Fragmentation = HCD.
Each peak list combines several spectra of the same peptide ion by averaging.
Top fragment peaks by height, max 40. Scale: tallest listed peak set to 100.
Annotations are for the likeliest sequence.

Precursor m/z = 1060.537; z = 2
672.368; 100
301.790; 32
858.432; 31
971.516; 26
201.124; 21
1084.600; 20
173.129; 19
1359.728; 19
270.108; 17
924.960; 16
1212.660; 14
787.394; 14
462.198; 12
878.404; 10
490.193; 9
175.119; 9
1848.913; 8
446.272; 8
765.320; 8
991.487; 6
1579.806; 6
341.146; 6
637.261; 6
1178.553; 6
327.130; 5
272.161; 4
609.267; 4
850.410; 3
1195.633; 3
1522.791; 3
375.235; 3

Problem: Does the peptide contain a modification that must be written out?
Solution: No, none.

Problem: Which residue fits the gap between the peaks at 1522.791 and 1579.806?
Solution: Difference 57.015, in line with glycine (G) (residue mass 57.021).

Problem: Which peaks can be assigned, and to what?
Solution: 175.119 = y1 +R | 375.235 = y3 +TV | 446.272 = y4 +A | 672.368 = y6 +PE | 787.394 = y7 +D | 858.432 = y8 +A | 971.516 = y9 +I | 1084.600 = y10 +L | 1212.660 = y11 +Q | 1359.728 = y12 +F | 1522.791 = y13 +Y | 1579.806 = y14 +G | 1848.913 = y17 +PGD | 924.960 = y17 2+ | 201.124 = b2 +TV | 272.161 = b3 +A | 1195.633 = y11-NH3 | 173.129 = a2 | 270.108 = PGD internal | 327.130 = PGDG internal | 341.146 = APGD internal | 490.193 = PGDGY internal | 637.261 = PGDGYF internal

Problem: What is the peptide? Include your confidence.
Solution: TVAPGDGYFQLIADPEATVR (prob. 0.99)

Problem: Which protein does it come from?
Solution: Transcriptional repressor PifC (pifC, P10030), residues 42 to 61.

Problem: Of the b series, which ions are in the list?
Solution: b2 and b3.